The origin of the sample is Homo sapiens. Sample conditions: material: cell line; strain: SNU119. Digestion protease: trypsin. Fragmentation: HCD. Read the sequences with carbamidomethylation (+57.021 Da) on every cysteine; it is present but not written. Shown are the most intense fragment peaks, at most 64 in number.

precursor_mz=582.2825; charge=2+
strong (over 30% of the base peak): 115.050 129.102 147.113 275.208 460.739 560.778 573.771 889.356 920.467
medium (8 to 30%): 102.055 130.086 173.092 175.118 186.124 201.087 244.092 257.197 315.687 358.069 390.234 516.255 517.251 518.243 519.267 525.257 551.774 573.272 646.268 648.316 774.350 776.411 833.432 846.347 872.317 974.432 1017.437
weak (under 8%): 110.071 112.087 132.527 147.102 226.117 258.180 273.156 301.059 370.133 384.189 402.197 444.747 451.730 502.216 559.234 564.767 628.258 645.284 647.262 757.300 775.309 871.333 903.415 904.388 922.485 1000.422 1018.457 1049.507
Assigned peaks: y1 at 147.113, y2 at 275.208, y3 at 390.234, y4 at 519.267, y5 at 648.316, y6 at 776.411, y7 at 833.432, y8 at 920.467, y8^2 at 460.739, y9 at 1049.507, y9^2 at 525.257, b1 at 115.050, b2 at 244.092, b6 at 645.284, b8 at 889.356, b9 at 1017.437, y1-H2O at 129.102, y1-NH3 at 130.086, y2-H2O at 257.197, y2-NH3 at 258.180, y8-H2O^2 at 451.730, y9-H2O^2 at 516.255, b4-H2O at 370.133, b6-NH3 at 628.258, b7-NH3 at 757.300, b8-H2O at 871.333, b8-NH3 at 872.317, b9-NH3 at 1000.422, precursor-H2O^2 at 573.272, precursor-NH3^2 at 573.771, int(GK) at 186.124, int(SGK) at 273.156, int(ESGK) at 402.197, int(KEED) at 502.216, imm(E) at 102.055
Proposed peptide: (+43.01)-AESGKEEDKK
Confidence: 0.99
Other candidates: nothing close
Calculated monoisotopic mass: 1162.5466 Da
Error: +3.3 ppm
Matched intensity: 69%
Taxon: Homo sapiens
Observed mass: 1162.550 Da